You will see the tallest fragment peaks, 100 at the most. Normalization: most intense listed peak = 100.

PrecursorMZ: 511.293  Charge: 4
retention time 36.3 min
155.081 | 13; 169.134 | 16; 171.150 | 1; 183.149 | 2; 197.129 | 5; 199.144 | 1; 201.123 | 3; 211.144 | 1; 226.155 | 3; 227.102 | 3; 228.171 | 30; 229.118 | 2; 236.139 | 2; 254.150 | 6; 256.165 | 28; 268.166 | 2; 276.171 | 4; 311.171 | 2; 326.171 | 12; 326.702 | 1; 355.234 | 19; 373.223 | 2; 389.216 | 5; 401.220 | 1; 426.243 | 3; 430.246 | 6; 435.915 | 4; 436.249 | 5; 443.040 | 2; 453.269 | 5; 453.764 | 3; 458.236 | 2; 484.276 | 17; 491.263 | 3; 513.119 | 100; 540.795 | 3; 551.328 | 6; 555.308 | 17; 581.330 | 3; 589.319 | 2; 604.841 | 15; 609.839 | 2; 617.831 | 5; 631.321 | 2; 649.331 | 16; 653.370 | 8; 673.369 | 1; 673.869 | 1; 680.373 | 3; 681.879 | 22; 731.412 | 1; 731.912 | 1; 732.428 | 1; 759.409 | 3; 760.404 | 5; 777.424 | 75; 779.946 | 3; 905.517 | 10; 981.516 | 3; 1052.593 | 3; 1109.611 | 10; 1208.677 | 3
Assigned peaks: y6 at 777.424; a2 at 228.171; b2 at 256.165; y12++ at 681.879; b3 at 355.234; b4 at 484.276; y9++ at 555.308; internal PV-CO at 169.134; y10++ at 604.841; internal GP at 155.081; internal VEP at 326.171; y9 at 1109.611; y7 at 905.517; y11++ at 653.370; internal GFKP at 430.246; internal PVG at 254.150; y4 at 551.328; y11+++ isotope at 436.249; y6++ at 389.216; internal PV at 197.129; y6-NH3 at 760.404; y7++ at 453.269; y11+++ at 435.915; y4++ at 276.171; y6-H2O at 759.409; internal KP at 226.155; y8 at 1052.593; internal EP at 227.102; y14++ at 779.946; y5 at 680.373; y10 at 1208.677; internal VE-CO at 201.123; b5 at 581.330; internal VE at 229.118; internal FKP at 373.223; internal PETFR at 631.321; internal GPVG at 311.171; internal PVGF at 401.220; y13++ isotope at 731.912; y13++ at 731.412; internal VV-CO at 171.150; internal VV at 199.144
Rank 1: [+57.0215]-VVVEPVGPVGFKPETFRK (likely)

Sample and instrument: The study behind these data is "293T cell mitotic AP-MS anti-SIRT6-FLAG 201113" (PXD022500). The biological material was derived from Homo sapiens. Sample conditions: strain: HEK293T; material: cells; treatment: paclitaxel (mitotic arrest); time: mitosis; medium: DMEM with 10% fetal bovine serum; extract: anti-FLAG immunoprecipitation, in-gel digest. Cleavage enzyme: trypsin. MS instrument: Q Exactive HF | fragmentation: HCD.